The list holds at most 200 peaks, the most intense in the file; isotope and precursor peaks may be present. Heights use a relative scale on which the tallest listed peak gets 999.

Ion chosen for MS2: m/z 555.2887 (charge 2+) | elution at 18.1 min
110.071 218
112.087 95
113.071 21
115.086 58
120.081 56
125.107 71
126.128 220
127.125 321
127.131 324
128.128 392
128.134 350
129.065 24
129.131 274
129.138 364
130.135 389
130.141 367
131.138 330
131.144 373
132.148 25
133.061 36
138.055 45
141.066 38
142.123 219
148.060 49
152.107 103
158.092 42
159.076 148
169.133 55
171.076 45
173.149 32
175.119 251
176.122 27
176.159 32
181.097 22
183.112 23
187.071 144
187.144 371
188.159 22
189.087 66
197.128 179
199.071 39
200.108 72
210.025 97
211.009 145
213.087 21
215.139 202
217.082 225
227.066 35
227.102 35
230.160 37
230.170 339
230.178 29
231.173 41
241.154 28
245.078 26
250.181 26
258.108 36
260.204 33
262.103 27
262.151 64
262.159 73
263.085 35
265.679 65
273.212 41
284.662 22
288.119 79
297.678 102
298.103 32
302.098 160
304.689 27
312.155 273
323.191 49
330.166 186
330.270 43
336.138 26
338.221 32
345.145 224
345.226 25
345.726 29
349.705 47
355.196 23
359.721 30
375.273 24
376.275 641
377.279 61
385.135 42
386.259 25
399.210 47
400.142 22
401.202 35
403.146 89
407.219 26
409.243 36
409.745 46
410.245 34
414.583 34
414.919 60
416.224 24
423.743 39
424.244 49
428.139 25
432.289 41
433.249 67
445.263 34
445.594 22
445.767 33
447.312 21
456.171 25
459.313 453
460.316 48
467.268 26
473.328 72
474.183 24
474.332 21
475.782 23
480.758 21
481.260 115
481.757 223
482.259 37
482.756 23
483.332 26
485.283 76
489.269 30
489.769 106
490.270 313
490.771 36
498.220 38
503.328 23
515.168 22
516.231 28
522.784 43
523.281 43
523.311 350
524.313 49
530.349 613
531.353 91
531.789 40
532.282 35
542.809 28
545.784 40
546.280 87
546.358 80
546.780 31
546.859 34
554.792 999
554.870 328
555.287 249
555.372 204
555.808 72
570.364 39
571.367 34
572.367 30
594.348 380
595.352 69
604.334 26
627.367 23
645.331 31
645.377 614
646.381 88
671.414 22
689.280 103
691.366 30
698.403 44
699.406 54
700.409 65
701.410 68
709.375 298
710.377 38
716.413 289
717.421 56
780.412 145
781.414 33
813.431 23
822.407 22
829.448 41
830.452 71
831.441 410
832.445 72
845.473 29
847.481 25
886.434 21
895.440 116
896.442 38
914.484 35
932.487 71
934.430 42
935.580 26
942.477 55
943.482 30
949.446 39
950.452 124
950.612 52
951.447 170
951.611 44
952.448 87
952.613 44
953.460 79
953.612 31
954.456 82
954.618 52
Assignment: LTDADAM[+15.9949]K[+229.1629], secure
Mods: oxidation on M7 and a TMT 6/10/11-plex tag on K8; Formula: C43[13C]4H81N10[15N]O17S; Error: -0.8 ppm; Backbone bonds with an ion: 6 of 7; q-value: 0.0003; Protein match: ATP synthase F(1) complex subunit alpha, mitochondrial (Atp5f1a, Q03265); Observed mass: 1108.563 Da
Marked peaks: 126.128 reporter | 127.125 reporter | 127.131 reporter | 128.128 reporter | 128.134 reporter | 129.131 reporter | 129.138 reporter | 130.135 reporter | 130.141 reporter | 131.138 reporter | 131.144 reporter | 132.148 reporter isotope | 187.144 a2 | 197.128 b2-H2O | 215.139 b2 | 230.170 intact tag | 231.173 intact tag isotope | 258.108 int(ADA) | 288.119 int(TDA) | 302.098 int(DAD) | 312.155 b3-H2O | 330.166 b3 | 376.275 y1 | 377.279 y1 isotope | 401.202 b4 | 403.146 int(TDAD) | 459.313 y2-CH4SO | 460.316 y2-CH4SO isotope | 498.220 b5-H2O | 516.231 b5 | 523.311 y2 | 524.313 y2 isotope | 530.349 y3-CH4SO | 531.353 y3-CH4SO isotope | 546.280 prec-H2O++ | 546.780 prec-H2O++ isotope | 555.287 prec++ | 594.348 y3 | 595.352 y3 isotope | 645.377 y4-CH4SO | 646.381 y4-CH4SO isotope | 691.366 y4-H2O | 709.375 y4 | 710.377 y4 isotope | 716.413 y5-CH4SO | 717.421 y5-CH4SO isotope | 780.412 y5 | 781.414 y5 isotope | 831.441 y6-CH4SO | 832.445 y6-CH4SO isotope | 895.440 y6 | 896.442 y6 isotope | 932.487 y7-CH4SO

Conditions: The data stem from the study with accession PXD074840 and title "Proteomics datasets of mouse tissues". The sample was obtained from Mus musculus. Sample details: strain: C57BL/6N; sex: male and female mixed in TMT set. Digestion of the proteins employed trypsin. Acquisition: HCD on Orbitrap Exploris 240.